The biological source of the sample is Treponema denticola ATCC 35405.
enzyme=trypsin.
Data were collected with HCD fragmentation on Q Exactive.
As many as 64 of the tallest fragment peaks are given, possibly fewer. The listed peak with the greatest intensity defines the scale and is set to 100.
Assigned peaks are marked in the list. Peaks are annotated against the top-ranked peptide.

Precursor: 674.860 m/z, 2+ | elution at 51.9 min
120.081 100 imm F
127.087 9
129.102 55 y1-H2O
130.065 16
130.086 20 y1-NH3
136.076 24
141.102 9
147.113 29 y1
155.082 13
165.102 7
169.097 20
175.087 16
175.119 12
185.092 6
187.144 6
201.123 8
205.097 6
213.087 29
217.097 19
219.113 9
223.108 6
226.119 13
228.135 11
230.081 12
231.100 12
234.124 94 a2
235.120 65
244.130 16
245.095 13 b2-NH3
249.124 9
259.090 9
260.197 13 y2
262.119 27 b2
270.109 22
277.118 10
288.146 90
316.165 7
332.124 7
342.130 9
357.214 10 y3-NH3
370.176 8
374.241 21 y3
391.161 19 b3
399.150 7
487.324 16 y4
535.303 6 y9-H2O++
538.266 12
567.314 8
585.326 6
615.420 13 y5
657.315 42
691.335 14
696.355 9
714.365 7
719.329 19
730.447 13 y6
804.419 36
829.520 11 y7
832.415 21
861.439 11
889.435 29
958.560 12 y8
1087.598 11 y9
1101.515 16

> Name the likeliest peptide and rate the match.
- NFEEVDKINLK, high

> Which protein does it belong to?
Trypsin domain/PDZ domain protein (TDE_1343, Q73N13), residues 41 to 51.

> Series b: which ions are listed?
b2 and b3.

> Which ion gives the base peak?
What appears at m/z 120.081 is imm F, namely the immonium ion of phenylalanine.

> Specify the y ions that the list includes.
y1, y2, y3, y4, y5, y6, y7, y8 and y9.